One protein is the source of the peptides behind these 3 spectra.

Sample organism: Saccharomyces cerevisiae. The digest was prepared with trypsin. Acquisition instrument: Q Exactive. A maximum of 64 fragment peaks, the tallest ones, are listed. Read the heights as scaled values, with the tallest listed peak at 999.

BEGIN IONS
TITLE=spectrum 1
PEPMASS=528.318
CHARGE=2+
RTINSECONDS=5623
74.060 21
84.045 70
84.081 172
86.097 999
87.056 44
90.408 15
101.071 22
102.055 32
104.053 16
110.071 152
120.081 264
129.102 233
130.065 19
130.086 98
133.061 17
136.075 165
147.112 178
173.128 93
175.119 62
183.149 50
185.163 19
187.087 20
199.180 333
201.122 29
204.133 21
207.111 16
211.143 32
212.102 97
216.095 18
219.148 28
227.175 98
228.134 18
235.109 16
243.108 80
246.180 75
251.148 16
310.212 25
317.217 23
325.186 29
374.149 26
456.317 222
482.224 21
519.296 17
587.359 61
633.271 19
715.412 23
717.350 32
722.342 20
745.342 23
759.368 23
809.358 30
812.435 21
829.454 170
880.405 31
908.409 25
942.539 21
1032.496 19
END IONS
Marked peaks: [(147.112, "y1+"), (246.180, "y2+"), (456.317, "y4+"), (587.359, "y5+"), (715.412, "y6+"), (829.454, "y7+"), (942.539, "y8+"), (227.175, "b2+"), (129.102, "y1-H2O+"), (130.086, "y1-NH3+"), (812.435, "y7-NH3+"), (199.180, "a2+"), (183.149, "int(PI-CO)"), (211.143, "int(PI)"), (228.134, "int(LN)"), (243.108, "int(NQ)"), (310.212, "int(PIV)"), (374.149, "int(NQM)"), (84.045, "immonium Q-NH3"), (84.081, "immonium K-NH3"), (86.097, "immonium L/I"), (87.056, "immonium N"), (101.071, "immonium Q"), (104.053, "immonium M")]
Assignment: LLNQMPIVK
Estimated probability: 99%

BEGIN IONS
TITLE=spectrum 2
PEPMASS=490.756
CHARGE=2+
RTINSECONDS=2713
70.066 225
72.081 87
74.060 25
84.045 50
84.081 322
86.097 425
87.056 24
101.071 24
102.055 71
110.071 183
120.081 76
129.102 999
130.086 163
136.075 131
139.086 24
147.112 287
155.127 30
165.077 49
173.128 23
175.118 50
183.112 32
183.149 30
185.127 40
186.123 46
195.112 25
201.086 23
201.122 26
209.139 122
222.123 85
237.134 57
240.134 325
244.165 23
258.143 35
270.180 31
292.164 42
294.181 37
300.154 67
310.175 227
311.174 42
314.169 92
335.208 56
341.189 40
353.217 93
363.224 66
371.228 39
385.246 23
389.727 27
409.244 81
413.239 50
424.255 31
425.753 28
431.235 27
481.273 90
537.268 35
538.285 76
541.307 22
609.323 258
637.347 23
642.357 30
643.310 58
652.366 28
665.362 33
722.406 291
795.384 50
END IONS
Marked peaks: [(147.112, "y1+"), (294.181, "y2+"), (537.268, "y4+"), (665.362, "y5+"), (389.727, "y6++"), (129.102, "y1-H2O+"), (130.086, "y1-NH3+"), (84.045, "immonium E-H2O"), (84.081, "immonium K-NH3"), (86.097, "immonium L/I"), (87.056, "immonium N"), (102.055, "immonium E"), (120.081, "immonium F")]
Assignment: SDLKNEFK
Estimated probability: 99%

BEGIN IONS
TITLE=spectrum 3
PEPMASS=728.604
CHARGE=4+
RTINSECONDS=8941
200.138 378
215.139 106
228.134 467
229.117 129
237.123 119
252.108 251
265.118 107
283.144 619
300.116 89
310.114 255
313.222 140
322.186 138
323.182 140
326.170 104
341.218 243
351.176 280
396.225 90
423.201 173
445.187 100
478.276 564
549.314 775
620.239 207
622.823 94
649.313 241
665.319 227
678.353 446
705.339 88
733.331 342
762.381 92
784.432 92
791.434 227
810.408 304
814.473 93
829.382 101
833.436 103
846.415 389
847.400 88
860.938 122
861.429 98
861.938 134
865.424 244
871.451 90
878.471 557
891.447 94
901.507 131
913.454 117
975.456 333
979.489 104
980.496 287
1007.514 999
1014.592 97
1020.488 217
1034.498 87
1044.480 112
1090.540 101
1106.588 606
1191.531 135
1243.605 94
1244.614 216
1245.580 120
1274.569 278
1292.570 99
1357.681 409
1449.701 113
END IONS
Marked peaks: [(322.186, "y2+"), (478.276, "y4+"), (549.314, "y5+"), (678.353, "y6+"), (791.434, "y7+"), (396.225, "y7++"), (878.471, "y8+"), (1007.514, "y9+"), (1106.588, "y10+"), (1357.681, "y13+"), (810.408, "y15++"), (860.938, "y16++"), (1243.605, "y23++"), (620.239, "b5+"), (733.331, "b6+"), (846.415, "b7+"), (975.456, "b8+"), (1191.531, "b10+"), (1292.570, "b11+"), (1044.480, "b9-H2O+"), (1274.569, "b11-H2O+"), (283.144, "a2+"), (228.134, "int(AGV)"), (229.117, "int(VE)"), (237.123, "int(TY-CO)"), (252.108, "int(GGH)"), (265.118, "int(TY)"), (310.114, "int(DGH)"), (351.176, "int(VGGH)"), (423.201, "int(DGHL)")]
Assignment: FYDGHLLESETYVGGHVESLEAGVFR
Estimated probability: 99%

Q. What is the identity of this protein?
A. DNA polymerase epsilon catalytic subunit A (POL2, P21951).